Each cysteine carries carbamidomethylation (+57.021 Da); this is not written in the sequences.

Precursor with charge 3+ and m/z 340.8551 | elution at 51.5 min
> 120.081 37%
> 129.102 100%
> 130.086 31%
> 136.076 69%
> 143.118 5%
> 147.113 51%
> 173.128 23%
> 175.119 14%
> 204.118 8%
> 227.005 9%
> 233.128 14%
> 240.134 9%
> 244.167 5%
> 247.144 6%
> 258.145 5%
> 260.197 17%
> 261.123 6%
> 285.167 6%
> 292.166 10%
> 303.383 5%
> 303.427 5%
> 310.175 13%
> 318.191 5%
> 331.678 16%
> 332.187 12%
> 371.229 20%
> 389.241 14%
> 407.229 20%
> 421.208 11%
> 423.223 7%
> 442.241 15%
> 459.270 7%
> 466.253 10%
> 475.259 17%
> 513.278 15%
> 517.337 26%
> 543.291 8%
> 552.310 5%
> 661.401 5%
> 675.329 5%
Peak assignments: y1 +K 147.113, y2 +Y 310.175, y3 +P 407.229, y3^2 204.118, y8^2 475.259, b3 +AGR 285.167, b5 +LD 513.278, y1-18 129.102, y1-17 130.086, y2-18 292.166, y8-18^2 466.253, int(GRLD) 442.241, immonium Y 136.076
Likeliest peptide: AGRLDTPYK
Probability correct: 0.99
Modified residues: none | Elemental formula: C45H73N13O14 | Precursor mass error: +3.4 ppm | Intensity explained: 55% | Cleavages seen: 6 of 8 | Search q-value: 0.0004 | Source protein: ADP/ATP translocase (ABT, A0A2B4SZH4) | Position in protein: 54-62

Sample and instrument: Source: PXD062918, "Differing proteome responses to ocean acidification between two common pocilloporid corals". Taxonomy: Stylophora pistillata. The sample: material: whole body tissue; treatment: seawater pCO2 ~480 ppm (control); time: 62 days; medium: seawater at 28 C; method: Q Exactive HF, label-free. Proteins were proteolysed with trypsin. Fragmentation used: HCD.